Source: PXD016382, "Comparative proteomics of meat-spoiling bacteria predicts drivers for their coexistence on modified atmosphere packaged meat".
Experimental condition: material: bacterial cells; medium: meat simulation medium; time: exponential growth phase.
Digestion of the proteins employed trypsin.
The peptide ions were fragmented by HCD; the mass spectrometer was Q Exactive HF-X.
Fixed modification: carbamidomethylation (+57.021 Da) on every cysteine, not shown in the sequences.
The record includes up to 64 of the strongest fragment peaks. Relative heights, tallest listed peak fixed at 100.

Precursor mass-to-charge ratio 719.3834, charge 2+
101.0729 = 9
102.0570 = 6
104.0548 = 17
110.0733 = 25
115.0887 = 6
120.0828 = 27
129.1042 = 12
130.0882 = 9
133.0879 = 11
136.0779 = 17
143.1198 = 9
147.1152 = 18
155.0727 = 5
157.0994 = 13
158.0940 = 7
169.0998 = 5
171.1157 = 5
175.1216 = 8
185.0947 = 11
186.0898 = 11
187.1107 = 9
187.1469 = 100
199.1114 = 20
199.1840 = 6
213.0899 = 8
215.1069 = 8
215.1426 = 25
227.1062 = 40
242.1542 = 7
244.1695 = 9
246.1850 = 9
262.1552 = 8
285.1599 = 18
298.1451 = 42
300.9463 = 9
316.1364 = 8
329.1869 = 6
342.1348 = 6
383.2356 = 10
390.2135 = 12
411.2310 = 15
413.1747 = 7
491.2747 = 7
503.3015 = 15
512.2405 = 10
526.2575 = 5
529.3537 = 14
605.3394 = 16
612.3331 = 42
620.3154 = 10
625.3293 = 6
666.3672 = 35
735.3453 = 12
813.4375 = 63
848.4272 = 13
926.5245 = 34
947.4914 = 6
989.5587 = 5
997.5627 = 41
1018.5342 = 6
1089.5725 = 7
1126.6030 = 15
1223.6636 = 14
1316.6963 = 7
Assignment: VDPEALFYLQSR
Estimated confidence: 0.99
Theoretical neutral mass: 1436.7300 Da
Mass error: +15.5 ppm
Intensity explained: 46%
Protein match: Fe-S cluster assembly protein SufD (sufD, A0A1D2LDN5)
Location: 383-394
Observed mass: 1436.752 Da
Stretches of unproven order: V1-D2
Peak identities: 101.0729 = imm. Q, 102.0570 = imm. E, 120.0828 = imm. F, 136.0779 = imm. Y, 158.0940 = y1-NH3, 175.1216 = y1, 187.1107 = a2, 215.1069 = b2, 262.1552 = y2, 298.1451 = internal PEA, 329.1869 = internal LQS, 342.1348 = internal DPE, 390.2135 = y3, 411.2310 = internal PEAL, 413.1747 = internal DPEA, 503.3015 = y4, 512.2405 = b5, 612.3331 = y10²⁺, 625.3293 = b6, 666.3672 = y5, 813.4375 = y6, 926.5245 = y7, 997.5627 = y8, 1126.6030 = y9, 1223.6636 = y10